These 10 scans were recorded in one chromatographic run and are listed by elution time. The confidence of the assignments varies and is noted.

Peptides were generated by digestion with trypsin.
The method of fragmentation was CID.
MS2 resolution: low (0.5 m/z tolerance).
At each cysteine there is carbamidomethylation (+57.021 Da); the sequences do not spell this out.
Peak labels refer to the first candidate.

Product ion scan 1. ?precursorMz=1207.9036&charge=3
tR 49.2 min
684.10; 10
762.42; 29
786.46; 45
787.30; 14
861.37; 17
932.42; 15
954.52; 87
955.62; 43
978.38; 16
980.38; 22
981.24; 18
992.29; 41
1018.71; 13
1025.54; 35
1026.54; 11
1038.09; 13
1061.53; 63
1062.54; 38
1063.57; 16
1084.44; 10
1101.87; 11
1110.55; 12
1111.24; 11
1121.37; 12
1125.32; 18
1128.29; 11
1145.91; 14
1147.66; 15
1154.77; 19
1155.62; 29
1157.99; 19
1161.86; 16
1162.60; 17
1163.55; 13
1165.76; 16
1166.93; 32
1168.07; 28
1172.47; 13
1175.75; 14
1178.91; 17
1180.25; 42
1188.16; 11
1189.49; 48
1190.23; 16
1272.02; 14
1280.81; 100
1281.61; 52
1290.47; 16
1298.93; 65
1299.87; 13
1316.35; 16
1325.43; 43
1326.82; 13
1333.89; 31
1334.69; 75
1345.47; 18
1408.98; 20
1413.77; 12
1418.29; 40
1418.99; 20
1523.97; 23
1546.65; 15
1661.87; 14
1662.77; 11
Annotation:
786.46	y7
954.52	y9
1025.54	y10
1413.77	y14
980.38	y20^2+
1166.93	y24^2+
762.42	b7
861.37	b8
932.42	b9
1061.53	b10
1546.65	b15
1161.86	b23^2+
1333.89	b27^2+
787.30	y7 M+1
955.62	y9 M+1
1026.54	y10 M+1
1062.54	b10 M+1
Rank 1: RPPNPTVVAEPEGTTNGTTN[+0.9840]GDDSGEAPAPLTTAQR selected as M+2 (55%) / RPPNPTVVAEPEGTTN[+0.9840]GTTNGDDSGEAPAPLTTAQR selected as M+2 (35%)

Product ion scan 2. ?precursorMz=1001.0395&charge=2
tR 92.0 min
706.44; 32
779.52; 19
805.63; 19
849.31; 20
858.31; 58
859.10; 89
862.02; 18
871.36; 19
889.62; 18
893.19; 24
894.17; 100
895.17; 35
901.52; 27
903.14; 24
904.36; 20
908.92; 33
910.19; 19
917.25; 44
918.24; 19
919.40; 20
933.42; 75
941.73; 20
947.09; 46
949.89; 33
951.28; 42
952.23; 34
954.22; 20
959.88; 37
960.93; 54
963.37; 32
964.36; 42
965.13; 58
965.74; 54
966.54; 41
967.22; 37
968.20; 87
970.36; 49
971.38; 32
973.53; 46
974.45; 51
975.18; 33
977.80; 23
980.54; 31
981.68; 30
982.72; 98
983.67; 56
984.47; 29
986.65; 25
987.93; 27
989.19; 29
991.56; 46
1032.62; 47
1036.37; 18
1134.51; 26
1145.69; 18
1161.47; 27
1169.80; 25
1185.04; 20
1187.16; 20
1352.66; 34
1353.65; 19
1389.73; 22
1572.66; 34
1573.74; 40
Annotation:
706.44	y6
805.63	y7
933.42	y8
1032.62	y9
1145.69	y10
858.31	y15^2+
894.17	y16^2+
968.20	b9
1389.73	b13-18
991.56	prec-18^2+
Rank 1: VNAPTEDQIVQVLEFIGK selected as M+1 (85%)

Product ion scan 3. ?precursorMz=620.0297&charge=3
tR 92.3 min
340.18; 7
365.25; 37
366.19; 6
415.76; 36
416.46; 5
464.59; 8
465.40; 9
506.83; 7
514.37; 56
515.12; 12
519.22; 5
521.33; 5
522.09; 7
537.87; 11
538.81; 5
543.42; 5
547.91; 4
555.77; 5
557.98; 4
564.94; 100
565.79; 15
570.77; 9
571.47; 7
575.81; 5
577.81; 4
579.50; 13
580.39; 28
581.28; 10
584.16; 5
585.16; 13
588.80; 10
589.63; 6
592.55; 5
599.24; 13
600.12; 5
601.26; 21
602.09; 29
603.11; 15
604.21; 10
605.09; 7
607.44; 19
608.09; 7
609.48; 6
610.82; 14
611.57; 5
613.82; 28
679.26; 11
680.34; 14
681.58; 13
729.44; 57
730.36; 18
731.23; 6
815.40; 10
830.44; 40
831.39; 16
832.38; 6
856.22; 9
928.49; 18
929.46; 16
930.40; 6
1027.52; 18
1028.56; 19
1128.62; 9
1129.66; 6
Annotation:
519.22	y5
729.44	y7
365.25	y7^2+
830.44	y8
415.76	y8^2+
465.40	y9^2+
815.40	b7
928.49	b8
1027.52	b9
514.37	b9^2+
1128.62	b10
564.94	b10^2+
856.22	b16^2+
555.77	b10-18^2+
730.36	y7 M+1
831.39	y8 M+1
1129.66	b10 M+1
Rank 1: VPNLVEYLVTPLTTGLK selected as M+1 (90%)

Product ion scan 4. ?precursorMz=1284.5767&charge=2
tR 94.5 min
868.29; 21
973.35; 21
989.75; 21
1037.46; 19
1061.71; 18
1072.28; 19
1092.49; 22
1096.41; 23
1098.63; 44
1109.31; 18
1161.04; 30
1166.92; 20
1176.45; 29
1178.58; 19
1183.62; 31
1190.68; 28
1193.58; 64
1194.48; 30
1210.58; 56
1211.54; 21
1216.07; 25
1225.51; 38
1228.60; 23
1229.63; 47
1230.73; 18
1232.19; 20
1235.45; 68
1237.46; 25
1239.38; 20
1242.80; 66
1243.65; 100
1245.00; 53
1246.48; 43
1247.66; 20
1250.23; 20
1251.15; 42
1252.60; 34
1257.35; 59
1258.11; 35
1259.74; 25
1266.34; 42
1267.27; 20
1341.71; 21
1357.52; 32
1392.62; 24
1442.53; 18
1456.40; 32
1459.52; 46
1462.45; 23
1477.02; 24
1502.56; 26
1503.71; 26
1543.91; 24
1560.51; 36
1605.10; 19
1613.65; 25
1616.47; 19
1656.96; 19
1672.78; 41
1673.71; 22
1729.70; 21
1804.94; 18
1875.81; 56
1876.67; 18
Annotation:
868.29	y7
1096.41	y9
1459.52	y12
1560.51	y13
1673.71	y14
1875.81	y16
1183.62	y20^2+
1109.31	b10
1210.58	b11
1357.52	b12
1442.53	y12-17
1092.49	b10-17
1876.67	y16 M+1
Rank 1: DSQNTFAMLTTFN[+0.9840]EVDMTNLM[+15.9949]K (65%)

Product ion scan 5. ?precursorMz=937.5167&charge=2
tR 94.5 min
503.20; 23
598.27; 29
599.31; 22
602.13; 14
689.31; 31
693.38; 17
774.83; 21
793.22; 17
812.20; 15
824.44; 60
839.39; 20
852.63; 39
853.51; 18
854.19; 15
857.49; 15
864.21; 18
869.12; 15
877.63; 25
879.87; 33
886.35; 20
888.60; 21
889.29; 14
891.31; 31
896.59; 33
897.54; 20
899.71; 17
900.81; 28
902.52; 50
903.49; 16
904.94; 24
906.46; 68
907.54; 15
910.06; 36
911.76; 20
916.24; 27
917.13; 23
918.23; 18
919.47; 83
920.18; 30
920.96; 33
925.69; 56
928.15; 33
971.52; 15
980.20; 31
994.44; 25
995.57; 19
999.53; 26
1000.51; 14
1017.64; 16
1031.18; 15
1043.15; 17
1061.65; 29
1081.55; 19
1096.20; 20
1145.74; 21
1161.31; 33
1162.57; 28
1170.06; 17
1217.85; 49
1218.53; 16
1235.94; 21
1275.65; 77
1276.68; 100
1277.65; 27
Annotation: none made
Rank 1: no confident match

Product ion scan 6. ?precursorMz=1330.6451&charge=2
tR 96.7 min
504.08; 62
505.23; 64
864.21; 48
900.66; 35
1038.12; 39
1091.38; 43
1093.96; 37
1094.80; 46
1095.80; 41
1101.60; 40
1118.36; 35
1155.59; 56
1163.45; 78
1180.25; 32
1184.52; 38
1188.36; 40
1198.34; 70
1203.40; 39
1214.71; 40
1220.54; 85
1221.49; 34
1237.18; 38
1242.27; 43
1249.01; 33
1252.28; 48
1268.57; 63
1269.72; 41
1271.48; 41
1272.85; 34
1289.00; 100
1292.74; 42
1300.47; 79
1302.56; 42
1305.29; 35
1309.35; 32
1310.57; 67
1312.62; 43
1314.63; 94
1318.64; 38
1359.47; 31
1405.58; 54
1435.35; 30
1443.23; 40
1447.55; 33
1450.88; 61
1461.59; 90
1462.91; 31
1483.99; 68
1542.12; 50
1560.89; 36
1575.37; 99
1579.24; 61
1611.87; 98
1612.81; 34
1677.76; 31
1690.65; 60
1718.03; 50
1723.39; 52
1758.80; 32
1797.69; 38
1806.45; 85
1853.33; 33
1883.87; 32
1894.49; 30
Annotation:
504.08	y4
864.21	y8
1091.38	y10
1220.54	y11
1461.59	y13
1198.34	b11
1221.49	y11 M+1
Rank 1: DGFTTLDSVYVQLENLSSADPPYK selected as M+1 (80%)

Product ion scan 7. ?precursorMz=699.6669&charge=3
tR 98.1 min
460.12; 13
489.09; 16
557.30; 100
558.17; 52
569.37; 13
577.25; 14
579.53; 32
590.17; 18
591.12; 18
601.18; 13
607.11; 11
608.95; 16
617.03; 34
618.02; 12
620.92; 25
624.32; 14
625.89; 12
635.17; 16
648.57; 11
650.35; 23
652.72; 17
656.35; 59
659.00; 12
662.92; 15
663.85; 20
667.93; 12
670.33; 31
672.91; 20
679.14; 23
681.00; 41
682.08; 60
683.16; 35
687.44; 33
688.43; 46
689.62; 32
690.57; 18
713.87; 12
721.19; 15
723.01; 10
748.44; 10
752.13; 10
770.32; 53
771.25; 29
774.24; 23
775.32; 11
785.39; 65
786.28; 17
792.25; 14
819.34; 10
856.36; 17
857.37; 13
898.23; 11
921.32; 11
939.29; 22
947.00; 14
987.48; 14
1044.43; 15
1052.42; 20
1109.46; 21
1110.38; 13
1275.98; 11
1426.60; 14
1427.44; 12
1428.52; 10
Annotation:
460.12	y4
557.30	y5
670.33	y6
785.39	y7
856.36	y8
987.48	y9
1044.43	y10
579.53	y11^2+
652.72	y12^2+
688.43	y13^2+
721.19	b6
792.25	b7
939.29	b8
1052.42	b9
1109.46	b10
620.92	b11^2+
656.35	b12^2+
1426.60	b13
713.87	b13^2+
770.32	b14^2+
819.34	b15^2+
590.17	b5-18
774.24	b7-18
921.32	b8-18
775.32	b7-18 M+1
786.28	y7 M+1
1110.38	b10 M+1
1427.44	b13 M+1
Rank 1: ETMDMLAFLGMADLPGVER selected as M+1 (99%)

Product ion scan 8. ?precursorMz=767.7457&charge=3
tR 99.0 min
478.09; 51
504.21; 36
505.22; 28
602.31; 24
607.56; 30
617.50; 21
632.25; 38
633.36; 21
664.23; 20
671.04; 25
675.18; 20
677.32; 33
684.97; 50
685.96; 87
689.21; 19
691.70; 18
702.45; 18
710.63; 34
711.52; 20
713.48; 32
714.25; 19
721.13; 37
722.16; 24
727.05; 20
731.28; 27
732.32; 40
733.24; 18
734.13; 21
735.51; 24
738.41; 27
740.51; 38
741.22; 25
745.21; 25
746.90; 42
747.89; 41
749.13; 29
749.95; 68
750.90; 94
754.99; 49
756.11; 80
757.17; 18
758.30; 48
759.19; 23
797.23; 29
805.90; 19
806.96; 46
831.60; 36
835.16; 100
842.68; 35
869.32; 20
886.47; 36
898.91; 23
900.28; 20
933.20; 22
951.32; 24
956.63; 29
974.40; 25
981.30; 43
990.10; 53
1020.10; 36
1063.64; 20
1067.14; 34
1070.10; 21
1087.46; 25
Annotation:
504.21	y4
632.25	y5
745.21	y6
974.40	y8
1087.46	y9
1020.10	y18^2+
886.47	b8
607.56	b11^2+
835.16	b15^2+
898.91	b16^2+
1063.64	b19^2+
869.32	b8-17
633.36	y5 M+1
Rank 1: FNLNVQAVDVLLDNIQSIER selected as M+1 (90%)

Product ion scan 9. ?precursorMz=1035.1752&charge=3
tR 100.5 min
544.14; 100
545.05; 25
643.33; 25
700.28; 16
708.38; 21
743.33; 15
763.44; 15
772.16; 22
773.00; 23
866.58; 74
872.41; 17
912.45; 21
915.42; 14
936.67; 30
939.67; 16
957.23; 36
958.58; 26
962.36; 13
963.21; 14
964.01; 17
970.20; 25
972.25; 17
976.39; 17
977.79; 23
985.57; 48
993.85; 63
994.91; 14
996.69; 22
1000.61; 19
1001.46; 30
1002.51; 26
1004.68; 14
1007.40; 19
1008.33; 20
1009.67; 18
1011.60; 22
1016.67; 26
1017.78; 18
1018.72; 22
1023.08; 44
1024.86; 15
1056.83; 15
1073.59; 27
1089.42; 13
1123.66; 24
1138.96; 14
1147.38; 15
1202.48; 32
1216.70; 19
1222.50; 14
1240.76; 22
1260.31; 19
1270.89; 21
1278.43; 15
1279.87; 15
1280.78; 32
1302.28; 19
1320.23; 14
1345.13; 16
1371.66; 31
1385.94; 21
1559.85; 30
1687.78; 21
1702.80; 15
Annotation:
544.14	y5
643.33	y6
708.38	y13^2+
866.58	y16^2+
1023.08	y19^2+
1073.59	y20^2+
1202.48	y23^2+
700.28	b7
957.23	b10
1371.66	b14
1559.85	b16
1687.78	b17
964.01	b19-18^2+
545.05	y5 M+1
Rank 1: ESLAEAVSAVTSILGMQPCEGTEVVPSNAR selected as M+1 (90%)

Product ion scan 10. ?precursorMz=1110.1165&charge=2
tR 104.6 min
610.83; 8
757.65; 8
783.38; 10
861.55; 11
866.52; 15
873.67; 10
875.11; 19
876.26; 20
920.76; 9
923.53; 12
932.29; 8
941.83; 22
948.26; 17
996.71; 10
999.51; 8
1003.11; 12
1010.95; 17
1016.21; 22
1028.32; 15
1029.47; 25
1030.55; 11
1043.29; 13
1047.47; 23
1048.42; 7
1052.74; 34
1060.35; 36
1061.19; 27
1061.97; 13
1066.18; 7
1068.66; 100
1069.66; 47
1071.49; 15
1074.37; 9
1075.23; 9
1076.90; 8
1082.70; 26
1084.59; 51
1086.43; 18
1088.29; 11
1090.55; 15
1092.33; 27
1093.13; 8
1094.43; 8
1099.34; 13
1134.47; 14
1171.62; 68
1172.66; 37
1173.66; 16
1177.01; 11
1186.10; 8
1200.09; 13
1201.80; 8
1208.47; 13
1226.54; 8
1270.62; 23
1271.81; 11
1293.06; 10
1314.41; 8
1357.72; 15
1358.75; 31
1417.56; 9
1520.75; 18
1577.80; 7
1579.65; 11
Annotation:
1084.59	y10
1171.62	y11
1270.62	y12
1357.72	y13
1520.75	y14
1577.80	y15
948.26	b9
1047.47	b10
1134.47	b11
1029.47	b10-18
1030.55	b10-18 M+1
1048.42	b10 M+1
1172.66	y11 M+1
1271.81	y12 M+1
Rank 1: DALLDLGYSVSPTVLDLLVSK selected as M+1 (90%)